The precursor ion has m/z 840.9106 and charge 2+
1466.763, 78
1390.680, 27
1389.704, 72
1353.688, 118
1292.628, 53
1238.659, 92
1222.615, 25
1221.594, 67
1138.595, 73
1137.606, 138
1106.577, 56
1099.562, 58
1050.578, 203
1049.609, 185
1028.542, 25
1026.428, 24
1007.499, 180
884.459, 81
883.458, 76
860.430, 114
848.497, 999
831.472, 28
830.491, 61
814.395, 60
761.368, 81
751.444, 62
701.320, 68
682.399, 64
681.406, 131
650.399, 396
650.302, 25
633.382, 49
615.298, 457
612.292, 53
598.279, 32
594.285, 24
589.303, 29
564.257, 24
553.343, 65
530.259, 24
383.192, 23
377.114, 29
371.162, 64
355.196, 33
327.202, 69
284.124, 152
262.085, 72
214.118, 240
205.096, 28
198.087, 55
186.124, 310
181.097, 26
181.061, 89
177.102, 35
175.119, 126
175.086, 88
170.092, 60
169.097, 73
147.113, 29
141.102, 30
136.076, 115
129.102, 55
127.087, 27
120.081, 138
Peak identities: y1 175.119, y5 761.368, y6 860.430, y7 1007.499, y8 1106.577, y9 1221.594, y10 1292.628, y11 1389.704, b2 205.096, y4-H2O 615.298, b4-H2O 371.162, a2 177.102, imm F 120.081
Call: GFSPADVFVQW(ox)QQR
Estimated confidence: very low
Observed mass: 1679.807 Da

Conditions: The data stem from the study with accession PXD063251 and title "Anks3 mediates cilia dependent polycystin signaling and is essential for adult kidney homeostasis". The specimen is from Mus musculus. Recorded for this sample: strain: Pkd1 flox/flox; Pax8rtTA; TetOCre; material: primary kidney cell culture; extract: anti-Anks3 immunoprecipitate, 75 kDa gel band. Peptides were generated by digestion with trypsin. Analysis was carried out on Q Exactive Plus.